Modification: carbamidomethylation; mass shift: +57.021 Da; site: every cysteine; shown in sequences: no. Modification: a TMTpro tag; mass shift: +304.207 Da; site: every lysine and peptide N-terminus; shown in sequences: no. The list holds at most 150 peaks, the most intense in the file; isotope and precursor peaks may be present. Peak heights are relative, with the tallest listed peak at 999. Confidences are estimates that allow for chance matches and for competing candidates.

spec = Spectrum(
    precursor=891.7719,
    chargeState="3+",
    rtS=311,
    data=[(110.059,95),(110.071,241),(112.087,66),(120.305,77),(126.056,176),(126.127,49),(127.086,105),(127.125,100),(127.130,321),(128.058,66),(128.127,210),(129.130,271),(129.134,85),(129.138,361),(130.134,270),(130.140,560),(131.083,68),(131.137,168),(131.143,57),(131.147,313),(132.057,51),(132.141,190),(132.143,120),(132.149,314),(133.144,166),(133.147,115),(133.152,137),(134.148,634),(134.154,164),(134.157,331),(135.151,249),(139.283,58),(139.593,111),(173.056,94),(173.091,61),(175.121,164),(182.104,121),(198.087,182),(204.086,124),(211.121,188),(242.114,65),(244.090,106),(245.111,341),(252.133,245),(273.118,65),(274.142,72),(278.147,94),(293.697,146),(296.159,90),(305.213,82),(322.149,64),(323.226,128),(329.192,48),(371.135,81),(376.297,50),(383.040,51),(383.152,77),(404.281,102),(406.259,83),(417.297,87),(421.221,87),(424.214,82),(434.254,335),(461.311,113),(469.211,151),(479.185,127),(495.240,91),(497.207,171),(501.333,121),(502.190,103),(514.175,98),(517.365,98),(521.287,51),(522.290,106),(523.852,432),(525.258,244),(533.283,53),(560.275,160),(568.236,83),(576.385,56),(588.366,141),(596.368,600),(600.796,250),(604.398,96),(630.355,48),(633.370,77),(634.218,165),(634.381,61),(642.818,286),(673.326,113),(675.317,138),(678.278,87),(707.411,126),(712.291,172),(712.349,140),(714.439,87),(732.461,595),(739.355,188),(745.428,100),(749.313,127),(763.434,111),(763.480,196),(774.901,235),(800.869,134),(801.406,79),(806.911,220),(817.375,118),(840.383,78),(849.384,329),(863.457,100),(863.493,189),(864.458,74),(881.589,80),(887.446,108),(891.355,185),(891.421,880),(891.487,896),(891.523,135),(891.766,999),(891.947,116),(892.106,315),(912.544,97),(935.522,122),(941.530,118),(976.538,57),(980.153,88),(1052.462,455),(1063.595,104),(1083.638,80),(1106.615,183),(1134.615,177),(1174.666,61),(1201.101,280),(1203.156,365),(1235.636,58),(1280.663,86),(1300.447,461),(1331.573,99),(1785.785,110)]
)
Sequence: VLSQPM[+15.9949]PPTAGEAEQAADQQER
Assignment confidence: confident, 99%
Could also be: none found
Modifications: oxidation on M6
Chemical formula: C105[13C]7H182N30[15N]2O41S
Calculated mass: 2672.3036 Da
Explained intensity: 37%
Neutral mass: 2672.294 Da
Order not shown by the fragments: P5-M6, P8-A10, G11-Q15, A16-D18, Q19-E21
Marked peaks: 175.121 -> y1, 560.275 -> y4, 817.375 -> y7, 1331.573 -> y12, 800.869 -> y15^2, 849.384 -> y16^2, 404.281 -> b1, 517.365 -> b2, 604.398 -> b3, 732.461 -> b4, 976.538 -> b6, 840.383 -> y16-H2O^2, 714.439 -> b4-H2O, 912.544 -> b6-CH4SO, 891.766 -> precursor^3, 112.087 -> imm R-NH3, 305.213 -> cleaved tag, 126.127 -> tag reporter, 127.125 -> tag reporter, 127.130 -> tag reporter, 128.127 -> tag reporter, 129.130 -> tag reporter, 129.134 -> tag reporter, 129.138 -> tag reporter, 130.134 -> tag reporter, 130.140 -> tag reporter, 131.137 -> tag reporter, 131.143 -> tag reporter, 131.147 -> tag reporter, 132.141 -> tag reporter, 132.143 -> tag reporter, 132.149 -> tag reporter, 133.144 -> tag reporter, 133.147 -> tag reporter, 133.152 -> tag reporter, 134.148 -> tag reporter, 134.154 -> tag reporter, 134.157 -> tag reporter, 135.151 -> tag reporter, 892.106 -> precursor^3 iso1

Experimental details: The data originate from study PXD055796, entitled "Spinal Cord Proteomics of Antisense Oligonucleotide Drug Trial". The sample originates from Homo sapiens. Sample conditions: run type: fraction series; material: spinal cord tissue; extract: high-pH reversed-phase peptide fraction; fraction: 60. Digestion: trypsin. Fragmentation: HCD; instrument: Orbitrap Astral.